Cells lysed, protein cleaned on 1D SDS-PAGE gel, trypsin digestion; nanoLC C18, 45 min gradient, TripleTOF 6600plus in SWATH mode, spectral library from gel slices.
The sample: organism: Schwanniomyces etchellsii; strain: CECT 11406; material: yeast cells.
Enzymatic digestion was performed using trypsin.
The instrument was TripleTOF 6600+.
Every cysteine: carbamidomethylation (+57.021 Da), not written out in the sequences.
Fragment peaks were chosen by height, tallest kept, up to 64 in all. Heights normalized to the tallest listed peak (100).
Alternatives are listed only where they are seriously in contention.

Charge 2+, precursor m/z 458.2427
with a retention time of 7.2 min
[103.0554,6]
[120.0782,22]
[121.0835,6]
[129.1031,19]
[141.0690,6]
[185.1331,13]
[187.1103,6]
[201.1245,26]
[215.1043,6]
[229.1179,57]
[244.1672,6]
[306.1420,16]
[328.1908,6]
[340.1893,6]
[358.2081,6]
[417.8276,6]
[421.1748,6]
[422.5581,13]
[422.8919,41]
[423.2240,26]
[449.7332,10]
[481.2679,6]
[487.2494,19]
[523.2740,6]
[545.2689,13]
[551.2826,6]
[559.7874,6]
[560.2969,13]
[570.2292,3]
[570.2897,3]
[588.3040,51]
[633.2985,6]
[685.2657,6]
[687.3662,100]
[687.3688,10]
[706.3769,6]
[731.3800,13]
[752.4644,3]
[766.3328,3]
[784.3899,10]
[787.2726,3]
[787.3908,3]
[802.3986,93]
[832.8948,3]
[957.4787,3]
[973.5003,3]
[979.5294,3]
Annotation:
ion	m/z
y6	687.3662
y7	802.3986
b2	229.1179
y5	588.3040
a2	201.1245
y4	487.2494
y1-H2O	129.1031
precursor-NH3^2	449.7332
y7-H2O	784.3899
internal DV	215.1043
y2	244.1672
b3	328.1908
y3	358.2081
y5-H2O	570.2897
Call: IDVTENPK (secure)
PTMs: none
Theoretical neutral mass: 914.4709 Da
Matched intensity: 58%
Measured neutral mass: 914.471 Da